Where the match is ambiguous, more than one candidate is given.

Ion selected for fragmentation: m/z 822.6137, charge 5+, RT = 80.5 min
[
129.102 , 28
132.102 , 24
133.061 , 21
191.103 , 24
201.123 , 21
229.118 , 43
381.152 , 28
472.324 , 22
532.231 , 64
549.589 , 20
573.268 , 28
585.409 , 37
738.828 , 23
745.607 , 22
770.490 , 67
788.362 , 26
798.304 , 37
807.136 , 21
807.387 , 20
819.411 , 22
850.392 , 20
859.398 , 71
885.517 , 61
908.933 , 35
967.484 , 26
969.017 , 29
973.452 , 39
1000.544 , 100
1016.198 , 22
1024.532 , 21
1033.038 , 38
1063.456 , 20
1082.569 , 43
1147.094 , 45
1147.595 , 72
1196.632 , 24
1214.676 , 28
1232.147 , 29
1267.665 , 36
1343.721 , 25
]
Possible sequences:
1. DQHTNSDHKPTNTVAAVEVENNKHVETLDDGQLRALL (99%)
Mods: none
Molecular formula: C172H278N54O63
Calculated monoisotopic mass: 4108.0210 Da
Matched intensity: 85%
Cleavages seen: 18 of 36
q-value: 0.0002
Observed mass: 4108.032 Da
Assigned peaks: 132.102 (y1); 201.123 (int(TV)); 229.118 (int(VE)); 381.152 (b3); 472.324 (y4); 532.231 (b9++); 549.589 (b15+++); 573.268 (b16+++); 585.409 (y5); 738.828 (b13++); 770.490 (y7); 788.362 (b14++); 798.304 (b7); 850.392 (b16-H2O++); 859.398 (b16++); 885.517 (y8); 908.933 (b17++); 973.452 (b18++); 1000.544 (y9); 1016.198 (y28+++); 1024.532 (y18-NH3++); 1033.038 (y18++); 1063.456 (b9); 1082.569 (y19++); 1147.094 (y20++); 1147.595 (y20++ iso1); 1196.632 (y21++); 1214.676 (y11); 1232.147 (y22++); 1267.665 (y23++); 1343.721 (y12)

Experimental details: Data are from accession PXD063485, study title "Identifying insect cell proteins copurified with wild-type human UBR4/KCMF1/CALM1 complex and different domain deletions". The origin of the sample is Trichoplusia ni. Sample conditions: strain: High Five cells; material: purified recombinant human UBR4/KCMF1/CALM1 complex with copurified insect proteins; extract: HisTrap affinity and size-exclusion purification. The peptides come from proteins digested with Asp-N. The measurements used Orbitrap Exploris 480 as the mass spectrometer and HCD for fragmentation.